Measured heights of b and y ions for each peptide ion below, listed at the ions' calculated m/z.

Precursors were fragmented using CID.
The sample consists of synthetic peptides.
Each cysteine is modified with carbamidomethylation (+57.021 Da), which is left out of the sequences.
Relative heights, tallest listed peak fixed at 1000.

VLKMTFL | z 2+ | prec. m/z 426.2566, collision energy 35
132.102(89) [y1] 213.160(342) [b2] 236.651(1) [b4 2+] 279.170(136) [y2] 287.175(1) [b5 2+] 320.180(2) [y5 2+] 341.255(21) [b3] 360.709(81) [b6 2+]
376.722(14) [y6 2+] 380.218(31) [y3] 472.295(23) [b4] 511.258(55) [y4] 573.343(125) [b5] 639.353(1000) [y5] 720.411(519) [b6] 752.438(214) [y6]

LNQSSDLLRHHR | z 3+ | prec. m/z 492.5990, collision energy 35
156.593(2) [y2 2+] 175.119(17) [y1] 225.122(2) [y3 2+] 228.134(101) [b2] 303.173(10) [y4 2+] 312.178(6) [y2] 356.193(38) [b3] 359.715(11) [y5 2+]
416.257(66) [y6 2+] 443.225(49) [b4] 449.237(39) [y3] 473.770(42) [y7 2+] 514.280(4) [b9 2+] 517.286(176) [y8 2+] 560.802(303) [y9 2+] 582.810(4) [b10 2+]
605.338(3) [y4] 624.831(1000) [y10 2+] 645.284(10) [b6] 651.339(31) [b11 2+] 681.853(325) [y11 2+] 718.422(1) [y5] 758.368(1) [b7] 831.506(1) [y6]
871.452(1) [b8] 946.533(1) [y7] 1027.553(1) [b9] 1164.612(1) [b10]

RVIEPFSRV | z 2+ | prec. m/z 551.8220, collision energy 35
256.177(26) [b2] 274.187(11) [y2] 298.182(10) [b5 2+] 303.174(5) [y5 2+] 361.219(18) [y3] 369.261(102) [b3] 415.232(19) [b7 2+] 424.237(1) [y7 2+]
473.771(13) [y8 2+] 498.303(1000) [b4] 508.288(20) [y4] 595.356(42) [b5] 605.341(855) [y5] 734.383(67) [y6] 742.425(250) [b6] 829.457(131) [b7]
847.467(244) [y7] 946.536(187) [y8] 985.558(1) [b8]

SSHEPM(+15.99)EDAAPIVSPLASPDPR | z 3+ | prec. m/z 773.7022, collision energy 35
272.172(402) [y2] 286.145(1) [y5 2+] 312.130(5) [b3] 343.134(3) [b6 2+] 378.206(3) [y7 2+] 387.199(10) [y3] 426.732(126) [y8 2+] 441.173(16) [b4]
465.169(10) [b8 2+] 470.248(68) [y9 2+] 484.251(126) [y4] 500.687(53) [b9 2+] 519.783(13) [y10 2+] 536.206(235) [b10 2+] 538.226(7) [b5] 571.283(315) [y5]
576.325(3) [y11 2+] 584.732(81) [b11 2+] 624.851(823) [y12 2+] 641.274(304) [b12 2+] 642.321(167) [y6] 660.370(44) [y13 2+] 685.261(55) [b6] 690.809(763) [b13 2+]
695.888(9) [y14 2+] 734.325(1000) [b14 2+] 753.402(22) [y15 2+] 755.405(91) [y7] 782.851(19) [b15 2+] 814.304(13) [b7] 817.923(3) [y16 2+] 839.393(162) [b16 2+]
852.457(792) [y8] 874.912(553) [b17 2+] 891.441(1) [y17 2+] 918.428(381) [b18 2+] 929.331(20) [b8] 939.489(578) [y9] 966.954(8) [b19 2+] 1000.368(42) [b9]
1004.488(5) [y19 2+] 1024.468(729) [b20 2+] 1038.558(219) [y10] 1071.405(577) [b10] 1116.534(7) [y21 2+] 1151.642(19) [y11] 1248.695(163) [y12] 1281.542(52) [b12]
1319.732(8) [y13] 1380.610(77) [b13] 1390.769(1) [y14] 1467.642(75) [b14] 1634.838(1) [y16] 1677.779(1) [b16]

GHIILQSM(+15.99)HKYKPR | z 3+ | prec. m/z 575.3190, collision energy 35
175.119(17) [y1] 195.088(239) [b2] 211.132(1) [b4 2+] 272.172(39) [y2] 282.169(2) [y4 2+] 308.172(276) [b3] 346.216(17) [y5 2+] 375.219(4) [b7 2+]
400.267(30) [y3] 414.746(35) [y6 2+] 421.256(76) [b4] 488.263(23) [y7 2+] 517.266(35) [b9 2+] 531.779(100) [y8 2+] 534.340(69) [b5] 563.330(375) [y4]
581.313(5) [b10 2+] 595.809(69) [y9 2+] 652.351(348) [y10 2+] 662.398(37) [b6] 691.425(34) [y5] 708.893(848) [y11 2+] 726.893(17) [b12 2+] 749.430(23) [b7]
765.435(1000) [y12 2+] 775.419(21) [b13 2+] 828.484(18) [y6] 896.466(8) [b8] 975.519(13) [y7] 1033.525(7) [b9] 1062.551(5) [y8] 1161.620(1) [b10]

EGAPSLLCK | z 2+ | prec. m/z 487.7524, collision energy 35
147.113(42) [y1] 187.071(13) [b2] 258.108(72) [b3] 267.159(1) [y4 2+] 307.143(248) [y2] 355.161(3) [b4] 359.202(1000) [y6 2+] 394.720(82) [y7 2+]
420.228(266) [y3] 423.231(5) [y8 2+] 442.193(2) [b5] 533.312(117) [y4] 555.277(6) [b6] 620.344(163) [y5] 668.361(17) [b7] 717.396(331) [y6]
788.433(15) [y7] 828.392(19) [b8] 845.455(2) [y8]

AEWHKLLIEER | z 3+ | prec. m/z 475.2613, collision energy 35
175.119(21) [y1] 201.087(108) [b2] 217.106(1) [y3 2+] 262.616(1) [b4 2+] 273.648(27) [y4 2+] 304.162(144) [y2] 326.664(10) [b5 2+] 330.190(22) [y5 2+]
383.206(110) [b6 2+] 386.732(26) [y6 2+] 387.166(26) [b3] 433.204(255) [y3] 439.748(340) [b7 2+] 450.779(97) [y7 2+] 496.290(122) [b8 2+] 519.309(311) [y8 2+]
524.225(43) [b4] 546.288(381) [y4] 560.811(57) [b9 2+] 612.348(1000) [y9 2+] 625.332(18) [b10 2+] 652.320(49) [b5] 659.372(160) [y5] 676.870(39) [y10 2+]
765.404(47) [b6] 772.456(62) [y6] 878.488(27) [b7] 900.551(45) [y7] 991.572(4) [b8] 1120.615(1) [b9]

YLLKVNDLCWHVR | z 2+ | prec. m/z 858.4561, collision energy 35
274.187(28) [y2] 277.155(120) [b2] 390.239(71) [b3] 411.246(129) [y3] 435.724(4) [y6 2+] 480.282(5) [b8 2+] 493.237(5) [y7 2+] 518.334(63) [b4]
550.259(15) [y8 2+] 560.297(2) [b9 2+] 597.326(204) [y4] 599.793(201) [y9 2+] 617.402(245) [b5] 653.337(8) [b10 2+] 663.840(417) [y10 2+] 720.382(465) [y11 2+]
721.866(54) [b11 2+] 731.445(85) [b6] 757.356(283) [y5] 771.400(28) [b12 2+] 776.924(88) [y12 2+] 846.472(286) [b7] 870.440(565) [y6] 959.556(75) [b8]
985.467(219) [y7] 1099.510(1000) [y8] 1119.587(62) [b9] 1198.579(782) [y9] 1305.666(66) [b10] 1326.674(155) [y10] 1439.758(50) [y11] 1442.725(45) [b11]
1541.793(98) [b12] 1552.842(1) [y12]

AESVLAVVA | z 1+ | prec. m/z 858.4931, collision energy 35
288.119(31) [b3] 288.192(31) [y3] 359.229(194) [y4] 387.187(10) [b4] 472.313(14) [y5] 500.271(147) [b5] 571.309(110) [b6] 571.381(110) [y6]
658.413(26) [y7] 670.377(379) [b7] 769.445(1000) [b8] 787.456(414) [y8]

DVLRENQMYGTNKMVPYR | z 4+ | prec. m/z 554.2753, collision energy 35
175.119(71) [y1] 215.103(224) [b2] 218.121(75) [y3 2+] 242.648(42) [b4 2+] 265.151(8) [y6 3+] 303.165(33) [y7 3+] 307.169(10) [b5 2+] 328.187(31) [b3]
333.176(32) [y5 2+] 338.182(42) [y2] 355.855(84) [y9 3+] 364.190(80) [b6 2+] 397.223(53) [y6 2+] 410.210(115) [y10 3+] 428.220(314) [b7 2+] 435.235(680) [y3]
453.890(203) [y11 3+] 454.245(203) [y7 2+] 484.288(86) [b4] 493.740(446) [b8 2+] 496.576(355) [y12 3+] 504.768(128) [y8 2+] 517.252(237) [b13 3+] 533.279(845) [y9 2+]
534.303(798) [y4] 534.590(798) [y13 3+] 575.271(229) [b9 2+] 593.955(311) [b15 3+] 603.782(122) [b10 2+] 613.330(228) [b5] 614.811(1000) [y10 2+] 629.638(416) [y15 3+]
654.306(117) [b11 2+] 665.344(157) [y5] 680.331(902) [y11 2+] 680.661(902) [b17 3+] 700.356(138) [y17 3+] 711.328(71) [b12 2+] 727.373(108) [b6] 744.360(174) [y12 2+]
775.375(365) [b13 2+] 793.439(23) [y6] 801.382(43) [y13 2+] 840.895(599) [b14 2+] 855.432(188) [b7] 865.903(40) [y14 2+] 890.429(120) [b15 2+] 907.482(13) [y7]
943.954(22) [y15 2+] 986.472(38) [b8] 1000.496(2) [y16 2+] 1008.530(6) [y8] 1065.551(3) [y9] 1149.536(4) [b9] 1206.557(1) [b10] 1421.648(2) [b12]

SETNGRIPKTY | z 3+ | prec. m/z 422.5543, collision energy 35
182.081(45) [y1] 206.116(1) [y3 2+] 217.082(169) [b2] 254.642(6) [y4 2+] 283.129(24) [y2] 318.130(15) [b3] 323.151(9) [b6 2+] 379.693(21) [b7 2+]
389.235(6) [y6 2+] 411.224(479) [y3] 417.745(4) [y7 2+] 428.220(1) [b8 2+] 432.173(5) [b4] 474.767(86) [y8 2+] 489.194(3) [b5] 492.267(12) [b9 2+]
508.277(49) [y4] 525.291(1000) [y9 2+] 542.791(58) [b10 2+] 589.812(54) [y10 2+] 621.361(4) [y5] 645.295(8) [b6] 758.379(3) [b7] 834.483(1) [y7]

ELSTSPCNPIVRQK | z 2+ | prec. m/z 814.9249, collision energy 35
243.134(10) [b2] 275.171(29) [y2] 330.166(39) [b3] 427.764(12) [y7 2+] 431.214(285) [b4] 431.272(285) [y3] 507.779(8) [y8 2+] 518.246(51) [b5]
530.341(158) [y4] 556.306(411) [y9 2+] 599.822(260) [y10 2+] 615.298(20) [b6] 643.425(164) [y5] 650.346(211) [y11 2+] 677.843(8) [b12 2+] 693.862(577) [y12 2+]
740.478(532) [y6] 741.872(200) [b13 2+] 750.404(338) [y13 2+] 775.329(96) [b7] 854.521(211) [y7] 889.372(27) [b8] 986.425(23) [b9] 1014.551(71) [y8]
1099.509(16) [b10] 1111.604(1000) [y9] 1198.577(223) [b11] 1198.636(223) [y10] 1299.684(54) [y11] 1354.678(76) [b12] 1386.716(53) [y12] 1482.737(44) [b13]
1499.800(6) [y13]

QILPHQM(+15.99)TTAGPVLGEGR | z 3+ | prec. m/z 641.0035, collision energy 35
209.606(1) [y4 2+] 232.140(107) [y2] 242.150(31) [b2] 266.148(7) [y5 2+] 295.176(9) [b5 2+] 355.234(30) [b3] 359.206(5) [b6 2+] 361.183(54) [y3]
364.208(360) [y7 2+] 392.719(193) [y8 2+] 418.204(792) [y4] 428.238(52) [y9 2+] 432.723(9) [b7 2+] 452.287(14) [b4] 478.762(18) [y10 2+] 483.247(20) [b8 2+]
529.285(34) [y11 2+] 531.289(375) [y5] 533.771(47) [b9 2+] 569.290(74) [b10 2+] 589.346(331) [b5] 597.800(110) [b11 2+] 602.803(25) [y12 2+] 630.357(187) [y6]
646.327(2) [b12 2+] 666.832(105) [y13 2+] 695.861(56) [b13 2+] 717.404(5) [b6] 727.410(587) [y7] 735.362(97) [y14 2+] 752.403(115) [b14 2+] 783.888(262) [y15 2+]
784.431(1000) [y8] 840.430(544) [y16 2+] 845.435(17) [b16 2+] 855.468(378) [y9] 864.440(9) [b7] 873.946(3) [b17 2+] 896.972(33) [y17 2+] 956.516(84) [y10]
965.487(9) [b8] 1057.564(44) [y11] 1066.535(6) [b9] 1137.572(22) [b10] 1194.594(31) [b11] 1204.599(16) [y12] 1332.658(1) [y13] 1390.715(1) [b13]

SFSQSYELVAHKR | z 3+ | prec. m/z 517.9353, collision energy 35
152.111(1) [y2 2+] 175.119(7) [y1] 220.640(1) [y3 2+] 235.108(108) [b2] 256.159(3) [y4 2+] 303.214(4) [y2] 305.693(4) [y5 2+] 322.140(9) [b3]
362.235(9) [y6 2+] 426.756(4) [y7 2+] 440.273(21) [y3] 450.198(4) [b4] 511.310(13) [y4] 537.230(2) [b5] 551.804(57) [y9 2+] 610.378(3) [y5]
615.833(62) [y10 2+] 625.296(1) [b11 2+] 659.349(1000) [y11 2+] 689.344(4) [b12 2+] 700.294(2) [b6] 723.462(3) [y6] 732.883(8) [y12 2+] 829.336(1) [b7]
852.505(1) [y7] 942.420(1) [b8] 1015.568(1) [y8] 1041.489(1) [b9] 1102.600(1) [y9] 1249.585(1) [b11]